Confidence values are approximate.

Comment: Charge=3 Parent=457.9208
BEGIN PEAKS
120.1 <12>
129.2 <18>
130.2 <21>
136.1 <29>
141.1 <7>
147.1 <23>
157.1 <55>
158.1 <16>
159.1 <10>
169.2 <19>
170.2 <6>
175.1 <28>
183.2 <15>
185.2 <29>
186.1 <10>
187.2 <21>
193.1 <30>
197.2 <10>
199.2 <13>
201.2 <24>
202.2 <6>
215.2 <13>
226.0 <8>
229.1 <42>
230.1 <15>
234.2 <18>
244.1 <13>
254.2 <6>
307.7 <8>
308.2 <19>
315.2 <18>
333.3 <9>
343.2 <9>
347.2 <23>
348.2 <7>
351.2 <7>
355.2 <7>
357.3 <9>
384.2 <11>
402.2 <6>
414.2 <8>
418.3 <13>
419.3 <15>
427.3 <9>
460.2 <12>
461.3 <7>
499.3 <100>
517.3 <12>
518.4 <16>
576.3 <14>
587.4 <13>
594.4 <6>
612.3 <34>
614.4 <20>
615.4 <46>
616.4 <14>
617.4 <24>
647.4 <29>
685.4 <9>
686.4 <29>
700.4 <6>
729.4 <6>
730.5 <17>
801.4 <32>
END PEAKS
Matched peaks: y1 = 147.1; y2 = 234.2; y3 = 333.3; y5 = 576.3; y6 = 647.4; b3²⁺ = 136.1; b4 = 384.2; b5 = 499.3; b6 = 612.3; b2-NH3 = 197.2; b3-NH3 = 254.2; b6-H2O = 594.4; a1 or y1-H2O = 129.2
Top hit: RGGIDILANEVSK
Estimated confidence: very strong, 99%
Next best: none close
PTMs: none; Calculated mass: 1370.7518 Da; Matched intensity: 27%; Bonds covered: 9 of 12; Protein: Heat shock protein 70 (AB1Y20_014530, A0AB34IAS9); Position in protein: 22-34; Observed mass: 1370.741 Da

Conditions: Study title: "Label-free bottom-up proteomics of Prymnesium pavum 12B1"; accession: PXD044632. Sample source (organism): Prymnesium parvum. Conditions of this sample: strain: 12B1; material: lyophilized cell pellet; extract: tryptic peptides (urea/SDS lysate). Peptides were generated by digestion with trypsin. Instrument used: Orbitrap Fusion. Fragmentation used: HCD. Fragment tolerance: 0.5 m/z.